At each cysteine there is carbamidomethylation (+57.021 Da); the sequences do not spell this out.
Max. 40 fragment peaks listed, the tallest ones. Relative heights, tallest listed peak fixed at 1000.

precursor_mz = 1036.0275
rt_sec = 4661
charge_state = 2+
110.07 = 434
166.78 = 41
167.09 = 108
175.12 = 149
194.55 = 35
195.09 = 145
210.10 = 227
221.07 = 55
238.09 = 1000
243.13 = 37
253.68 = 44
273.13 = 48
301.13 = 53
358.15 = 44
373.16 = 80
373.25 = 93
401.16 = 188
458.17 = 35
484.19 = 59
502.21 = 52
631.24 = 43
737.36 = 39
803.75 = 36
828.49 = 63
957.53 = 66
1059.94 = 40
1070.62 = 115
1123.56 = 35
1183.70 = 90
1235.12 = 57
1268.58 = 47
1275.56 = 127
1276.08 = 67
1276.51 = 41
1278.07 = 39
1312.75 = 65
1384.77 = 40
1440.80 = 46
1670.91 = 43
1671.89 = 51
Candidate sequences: {"(carb)-GHYTEGAELIENVLEVVR": "99%"}
PTMs: carbamylation on the N-terminus | Calculated mass: 2070.0382 Da | Share of listed intensity explained: 71% | Cleavages seen: 11 of 17 | Protein's organism: Homo sapiens
Fragment matches: 110.07 imm. H; 175.12 y1; 210.10 a2; 238.09 b2; 243.13 internal-EL; 273.13 internal-HY-28; 301.13 internal-HY; 373.16 a3; 373.25 y3; 401.16 b3; 484.19 b4-18; 502.21 b4; 631.24 b5; 828.49 y7; 957.53 y8; 1070.62 y9; 1183.70 y10; 1312.75 y11; 1440.80 y13

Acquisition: Biological source: Homo sapiens. Recorded for this sample: clinical group: histologically normal; time: adult; material: platelets; extract: basic reversed-phase peptide fractionation; method: basic reversed-phase fractionation, LTQ Orbitrap Velos; fraction: 25. The digesting enzyme was trypsin. Fragmentation: HCD.